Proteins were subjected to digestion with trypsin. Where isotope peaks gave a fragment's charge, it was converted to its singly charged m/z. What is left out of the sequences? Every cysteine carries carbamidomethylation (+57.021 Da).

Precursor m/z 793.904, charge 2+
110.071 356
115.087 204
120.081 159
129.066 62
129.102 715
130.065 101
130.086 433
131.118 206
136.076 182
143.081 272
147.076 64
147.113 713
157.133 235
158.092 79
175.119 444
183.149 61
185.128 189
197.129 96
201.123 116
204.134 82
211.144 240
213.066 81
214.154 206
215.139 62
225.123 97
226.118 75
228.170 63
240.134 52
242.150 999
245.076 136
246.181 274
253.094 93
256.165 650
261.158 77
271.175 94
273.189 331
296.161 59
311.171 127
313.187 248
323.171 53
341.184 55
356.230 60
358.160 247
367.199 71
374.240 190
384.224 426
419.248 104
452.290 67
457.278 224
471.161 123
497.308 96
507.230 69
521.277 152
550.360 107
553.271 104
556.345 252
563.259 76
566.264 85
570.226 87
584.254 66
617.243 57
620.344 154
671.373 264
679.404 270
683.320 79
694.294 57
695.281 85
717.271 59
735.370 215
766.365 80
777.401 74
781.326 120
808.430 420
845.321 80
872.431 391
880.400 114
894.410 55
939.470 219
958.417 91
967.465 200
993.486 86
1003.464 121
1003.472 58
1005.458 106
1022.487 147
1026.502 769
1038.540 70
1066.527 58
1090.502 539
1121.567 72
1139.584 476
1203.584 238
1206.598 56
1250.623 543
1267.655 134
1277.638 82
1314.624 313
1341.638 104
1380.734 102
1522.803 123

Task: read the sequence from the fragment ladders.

Given a precursor m/z of 793.904 and a charge of 2+, the neutral mass equals 1585.793 Da.

y ladder (C-terminus first), start = water + proton (19.018):
y1 147.113: +128.095 = K
y2 246.181: +99.068 = V
y ion 374.240: +128.059 = a gap that may be Q, or A + G (this step gives no order)
y ion 521.277: +147.037 = M(+15.99)
y ion 620.344: +99.067 = V
y ion 735.370: +115.026 = D
y ion 872.431: +137.061 = H
y ion 1003.472: +131.041 = M
y ion 1090.502: +87.030 = S
y ion 1203.584: +113.082 = L/I
Step from the last y ion to MH+: 383.22 = a gap, left open

b series, reading in from the N-terminus, initial value a proton (1.007):
b2 143.081: +142.074 = perhaps A + A
b3 256.165: +113.084 = L/I
b4 384.224: +128.059 = Q
b5 497.308: +113.084 = L/I
b ion 967.465: +470.157 = a gap, left open
b ion 1066.527: +99.062 = V
b ion 1341.638: +275.111 = a gap that may be F + Q, or K + M(+15.99), or M(+15.99) + Q (this step gives no order)
MH+ less water exceeds the last b ion by 227.15, corresponding to a gap that may be A + R, or K + V (this step gives no order)

From these steps alone: [gap 142.074]LQLSMHDVM(ox)[gap 128.059]VK. Leu and Ile weigh the same, so both are written L.

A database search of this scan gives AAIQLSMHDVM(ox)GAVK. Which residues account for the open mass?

Gap 142.074 -> AA (142.074)
Gap 128.059 -> GA (128.059)
Calculated mass 1585.796 Da; observed 1585.793 Da.

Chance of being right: 99%
Assigned peaks: 110.071 immonium H, 115.087 a2, 129.102 y1-18, 130.086 y1-17, 143.081 b2, 147.113 y1, 228.170 a3, 246.181 y2, 256.165 b3, 313.187 int AIQ, 356.230 y4-18, 367.199 b4-17, 374.240 y4, 384.224 b4, 457.278 y5-64, 497.308 b5, 521.277 y5, 556.345 y6-64, 620.344 y6, 671.373 y7-64, 735.370 y7, 808.430 y8-64, 872.431 y8, 939.470 a9, 967.465 b9, 1003.472 y9, 1026.502 y10-64, 1038.540 a10, 1066.527 b10, 1090.502 y10, 1139.584 y11-64, 1203.584 y11, 1206.598 b12-64, 1277.638 b13-64, 1314.624 y12-17, 1341.638 b13, 1380.734 y13-64